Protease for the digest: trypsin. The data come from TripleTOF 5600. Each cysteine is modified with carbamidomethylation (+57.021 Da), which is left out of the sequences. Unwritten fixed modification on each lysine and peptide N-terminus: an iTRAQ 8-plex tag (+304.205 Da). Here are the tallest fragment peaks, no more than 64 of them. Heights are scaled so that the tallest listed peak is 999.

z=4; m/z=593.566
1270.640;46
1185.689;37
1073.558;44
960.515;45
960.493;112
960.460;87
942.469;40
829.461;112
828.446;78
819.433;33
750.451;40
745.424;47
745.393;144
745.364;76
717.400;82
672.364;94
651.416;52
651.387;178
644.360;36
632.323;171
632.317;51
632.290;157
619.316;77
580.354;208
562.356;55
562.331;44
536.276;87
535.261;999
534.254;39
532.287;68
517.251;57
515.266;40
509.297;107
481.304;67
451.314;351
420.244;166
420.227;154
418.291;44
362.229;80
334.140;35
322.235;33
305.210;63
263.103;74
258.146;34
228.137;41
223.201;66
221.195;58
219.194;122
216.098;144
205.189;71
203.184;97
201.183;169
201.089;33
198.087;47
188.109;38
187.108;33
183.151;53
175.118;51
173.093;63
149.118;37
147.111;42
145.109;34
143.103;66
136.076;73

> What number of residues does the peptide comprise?
Its length is 16 residues.

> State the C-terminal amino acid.
Residue: lysine (K).

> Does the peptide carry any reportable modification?
No modifications to list.

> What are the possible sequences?
DDPLTNLNTAFDVAEK [secure]

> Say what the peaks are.
198.087 → TN-H2O internal
216.098 → TN internal
305.210 → intact tag
420.244 → b1
451.314 → y1
517.251 → b2-H2O
535.261 → b2
562.356 → y2-H2O
580.354 → y2
632.317 → b3
651.387 → y3
717.400 → a4
745.393 → b4
750.451 → y4
828.446 → b5-H2O
942.469 → b6-H2O
960.493 → b6
1073.558 → b7
1270.640 → b9-H2O

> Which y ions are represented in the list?
y1, y2, y3 and y4.

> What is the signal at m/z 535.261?
The ion at m/z 535.261 is b2, corresponding to the first 2 residues (DD), charge 1+.

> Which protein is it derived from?
Actinin alpha 1 (ACTN1, A0ABI8ADT8), residues 208 to 223.

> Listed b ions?
b1, b2, b3, b4, b6 and b7.